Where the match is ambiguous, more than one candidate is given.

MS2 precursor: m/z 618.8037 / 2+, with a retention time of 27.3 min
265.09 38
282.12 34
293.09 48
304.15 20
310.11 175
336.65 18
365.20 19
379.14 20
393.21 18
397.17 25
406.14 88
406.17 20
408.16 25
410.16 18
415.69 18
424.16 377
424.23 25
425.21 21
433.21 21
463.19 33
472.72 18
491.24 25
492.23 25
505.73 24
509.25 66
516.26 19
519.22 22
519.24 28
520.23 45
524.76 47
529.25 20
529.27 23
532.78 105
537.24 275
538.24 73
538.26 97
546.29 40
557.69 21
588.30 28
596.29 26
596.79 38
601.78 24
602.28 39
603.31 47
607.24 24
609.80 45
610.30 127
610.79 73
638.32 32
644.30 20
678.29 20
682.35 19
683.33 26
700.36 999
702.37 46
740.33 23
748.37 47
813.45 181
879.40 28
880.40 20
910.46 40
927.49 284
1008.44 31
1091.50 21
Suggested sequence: [Carbamidomethyl]-DHNIPGELER (confidence 0.75); D[Carbamidomethyl]HNIPGELER (confidence 0.10); other (confidence 0.15)
Positional isomers that this scan does not fully resolve.
Protein: Myosin-10 (MYH10, P35580)
Location: 207-216
Organism: Homo sapiens
Observed mass: 1235.593 Da
Peak annotations for the leading candidate: a2+ at 282.12; b2+ at 310.11; b3-H2O+ at 406.14; b3+ at 424.16; a4+ at 509.25; y9++ at 532.78; b4+ at 537.24; y4+ at 546.29; y5+ at 603.31; prec-H2O++ at 609.80; y6-H2O+ at 682.35; y6+ at 700.36; y7+ at 813.45; y8-NH3+ at 910.46; y8+ at 927.49

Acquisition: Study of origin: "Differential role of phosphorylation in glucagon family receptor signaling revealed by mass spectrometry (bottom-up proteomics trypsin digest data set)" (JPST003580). The biological source of the sample is Homo sapiens. Sample conditions: strain: FreeStyle 293-F; material: cells; treatment: glucagon (1-29); dose: 1 µM; time: 10 min. The protein sample was treated with trypsin for digestion.